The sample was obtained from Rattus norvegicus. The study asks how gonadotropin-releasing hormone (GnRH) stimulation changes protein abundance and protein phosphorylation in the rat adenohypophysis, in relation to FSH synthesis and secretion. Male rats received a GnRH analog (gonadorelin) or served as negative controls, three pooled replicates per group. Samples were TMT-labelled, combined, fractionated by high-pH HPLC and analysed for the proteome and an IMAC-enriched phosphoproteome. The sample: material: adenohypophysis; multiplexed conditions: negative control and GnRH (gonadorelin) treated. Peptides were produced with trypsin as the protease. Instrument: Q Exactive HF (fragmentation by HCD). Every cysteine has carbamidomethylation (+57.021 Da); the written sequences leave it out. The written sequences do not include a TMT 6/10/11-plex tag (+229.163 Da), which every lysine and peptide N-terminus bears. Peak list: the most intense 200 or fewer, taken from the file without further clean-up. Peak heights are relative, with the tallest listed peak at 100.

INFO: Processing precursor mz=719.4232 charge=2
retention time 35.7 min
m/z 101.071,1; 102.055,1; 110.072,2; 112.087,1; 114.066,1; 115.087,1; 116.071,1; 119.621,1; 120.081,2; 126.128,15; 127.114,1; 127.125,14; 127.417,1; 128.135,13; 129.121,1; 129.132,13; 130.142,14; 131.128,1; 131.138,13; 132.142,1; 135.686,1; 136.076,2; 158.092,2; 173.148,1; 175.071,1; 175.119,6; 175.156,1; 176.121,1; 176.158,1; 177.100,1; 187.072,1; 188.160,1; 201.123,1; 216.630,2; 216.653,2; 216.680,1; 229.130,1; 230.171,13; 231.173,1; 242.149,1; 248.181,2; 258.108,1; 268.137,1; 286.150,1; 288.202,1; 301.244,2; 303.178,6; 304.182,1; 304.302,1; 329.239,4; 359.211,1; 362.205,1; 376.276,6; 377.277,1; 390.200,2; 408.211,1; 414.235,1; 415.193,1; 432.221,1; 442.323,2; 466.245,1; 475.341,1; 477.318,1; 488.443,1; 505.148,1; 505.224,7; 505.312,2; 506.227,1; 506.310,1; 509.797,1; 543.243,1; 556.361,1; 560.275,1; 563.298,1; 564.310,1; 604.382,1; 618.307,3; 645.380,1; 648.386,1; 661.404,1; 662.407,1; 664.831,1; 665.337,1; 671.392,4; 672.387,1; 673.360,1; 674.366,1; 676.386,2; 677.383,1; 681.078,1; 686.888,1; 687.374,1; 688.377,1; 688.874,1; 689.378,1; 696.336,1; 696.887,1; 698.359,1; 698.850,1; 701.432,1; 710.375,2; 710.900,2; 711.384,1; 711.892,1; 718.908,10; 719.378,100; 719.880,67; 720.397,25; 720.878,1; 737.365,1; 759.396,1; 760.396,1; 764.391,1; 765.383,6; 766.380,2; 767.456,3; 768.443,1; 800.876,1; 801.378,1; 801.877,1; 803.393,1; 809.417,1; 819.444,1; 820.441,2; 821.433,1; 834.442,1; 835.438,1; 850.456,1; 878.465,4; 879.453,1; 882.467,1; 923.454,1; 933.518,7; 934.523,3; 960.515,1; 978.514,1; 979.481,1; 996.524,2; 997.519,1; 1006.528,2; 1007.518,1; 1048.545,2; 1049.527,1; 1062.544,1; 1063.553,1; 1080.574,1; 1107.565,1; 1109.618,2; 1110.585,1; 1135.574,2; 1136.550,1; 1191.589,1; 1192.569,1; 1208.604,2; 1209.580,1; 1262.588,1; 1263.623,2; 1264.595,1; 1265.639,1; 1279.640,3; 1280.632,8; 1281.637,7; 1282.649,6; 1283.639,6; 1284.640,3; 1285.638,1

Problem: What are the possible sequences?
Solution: VINDYVEK [0.99]

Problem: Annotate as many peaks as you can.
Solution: 102.055 immonium E | 126.128 reporter ion | 127.125 reporter ion | 128.135 reporter ion | 129.132 reporter ion | 130.142 reporter ion | 131.138 reporter ion | 132.142 reporter ion isotope | 136.076 immonium Y | 230.171 intact tag | 231.173 intact tag isotope | 301.244 a1+ | 329.239 b1+ | 376.276 y1+ | 377.277 y1+ isotope | 442.323 b2+ | 505.312 y2+ | 506.227 INDY internal | 556.361 b3+ | 604.382 y3+ | 671.392 b4+ | 710.900 precursor-NH3++ | 767.456 y4+ | 834.442 b5+ | 835.438 b5+ isotope | 882.467 y5+ | 933.518 b6+ | 934.523 b6+ isotope | 978.514 y6-H2O+ | 979.481 y6-NH3+ | 996.524 y6+ | 997.519 y6+ isotope | 1109.618 y7+

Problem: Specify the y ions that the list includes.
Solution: y1, y2, y3, y4, y5, y6 and y7.